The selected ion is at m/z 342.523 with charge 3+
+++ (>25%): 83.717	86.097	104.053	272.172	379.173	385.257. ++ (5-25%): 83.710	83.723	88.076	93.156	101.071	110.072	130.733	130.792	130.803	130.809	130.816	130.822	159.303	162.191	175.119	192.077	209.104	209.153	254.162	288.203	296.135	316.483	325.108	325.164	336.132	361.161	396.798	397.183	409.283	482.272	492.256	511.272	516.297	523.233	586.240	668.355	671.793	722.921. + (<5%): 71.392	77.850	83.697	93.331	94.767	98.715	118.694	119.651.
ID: AHSTIMPRL
ID confidence: near certain
Molecular formula: C44H76N14O12S | Calculated mass: 1024.5488 Da | Matched intensity: 52% | Backbone bonds with an ion: 6 of 8 | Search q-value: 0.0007 | Protein: DNA replication licensing factor MCM4 (MCM4, P33991) | Protein's organism: Homo sapiens
Peak labels: {"immonium L/I": 86.097, "immonium M": 104.053, "immonium H": 110.072, "b2": 209.104, "internal-PR": 254.162, "y2": 288.203, "b3": 296.135, "b4-H2O": 379.173, "y3": 385.257, "b4": 397.183, "b5-H2O": 492.256, "y4": 516.297}

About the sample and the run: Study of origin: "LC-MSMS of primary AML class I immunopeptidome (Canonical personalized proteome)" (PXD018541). The analysed material came from Homo sapiens. Sample conditions: material: leukemic blasts; clinical group: acute myeloid leukemia; extract: MHC class I peptides. Note that the peptides were measured with no protease digestion. Acquisition was done on Q Exactive HF.